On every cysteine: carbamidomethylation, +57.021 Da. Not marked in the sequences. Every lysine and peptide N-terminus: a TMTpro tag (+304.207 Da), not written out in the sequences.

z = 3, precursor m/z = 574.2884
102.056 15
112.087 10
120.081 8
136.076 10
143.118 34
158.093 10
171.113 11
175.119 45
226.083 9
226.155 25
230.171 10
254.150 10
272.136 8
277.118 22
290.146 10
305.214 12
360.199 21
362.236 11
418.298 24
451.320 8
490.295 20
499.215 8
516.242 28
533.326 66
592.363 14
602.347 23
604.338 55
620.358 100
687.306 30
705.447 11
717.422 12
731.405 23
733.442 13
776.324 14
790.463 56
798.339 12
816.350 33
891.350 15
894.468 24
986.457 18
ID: GQNLLDMEPEDR
Chance of being right: 0.99
Formula: C65[13C]7H118N18[15N]2O26S
Error: +0.7 ppm
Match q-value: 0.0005
Peaks accounted for:
imm E	102.056
imm R-NH3	112.087
y(1)-NH3	158.093
y(1)	175.119
y(2)-H2O	272.136
y(2)	290.146
whole tag	305.214
b(1)	362.236
b(2)	490.295
y(4)-NH3	499.215
y(4)	516.242
b(3)	604.338
b(4)	717.422
y(6)	776.324
y(7)	891.350

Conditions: The sample was prepared from Arabidopsis thaliana. Sample conditions: material: seedlings; medium: MS solid medium. Protease: trypsin. Fragmentation was carried out by HCD, with Q Exactive HF as the instrument.